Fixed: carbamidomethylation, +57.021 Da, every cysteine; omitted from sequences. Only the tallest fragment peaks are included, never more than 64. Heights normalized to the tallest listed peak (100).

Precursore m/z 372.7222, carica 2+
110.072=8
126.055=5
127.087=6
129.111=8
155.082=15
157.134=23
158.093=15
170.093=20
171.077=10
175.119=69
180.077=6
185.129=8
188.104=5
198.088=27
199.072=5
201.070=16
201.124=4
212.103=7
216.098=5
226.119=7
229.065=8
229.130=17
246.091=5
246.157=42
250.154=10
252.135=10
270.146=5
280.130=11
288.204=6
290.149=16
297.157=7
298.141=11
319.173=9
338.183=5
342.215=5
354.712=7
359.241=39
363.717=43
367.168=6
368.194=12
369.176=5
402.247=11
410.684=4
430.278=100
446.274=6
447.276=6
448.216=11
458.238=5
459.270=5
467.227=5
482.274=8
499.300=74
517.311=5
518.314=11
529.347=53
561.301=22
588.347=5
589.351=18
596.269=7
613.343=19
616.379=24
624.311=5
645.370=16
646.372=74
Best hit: QSVALAR (confidence 0.75); else QSVAIAR (confidence 0.25)
Observed mass: 743.430 Da
Fragment annotation under the best match:
175.119 → y1
246.157 → y2
359.241 → y3
430.278 → y4
529.347 → y5
616.379 → y6
216.098 → b2
158.093 → y1-NH3
229.130 → y2-NH3
342.215 → y3-NH3
198.088 → b2-H2O
199.072 → b2-NH3
297.157 → b3-H2O
298.141 → b3-NH3
368.194 → b4-H2O
369.176 → b4-NH3
188.104 → a2
363.717 → precursor-H2O++
157.134 → internal AL-CO
185.129 → internal AL

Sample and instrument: The sample is from Rhizobium etli CFN 42. Recorded for this sample: strain: CFN42; material: free-living cells; setting: free-living culture; time: 6 h growth; medium: minimal medium with ammonium chloride and succinate. Enzyme used for proteolysis: trypsin. Instrument: LTQ, HCD.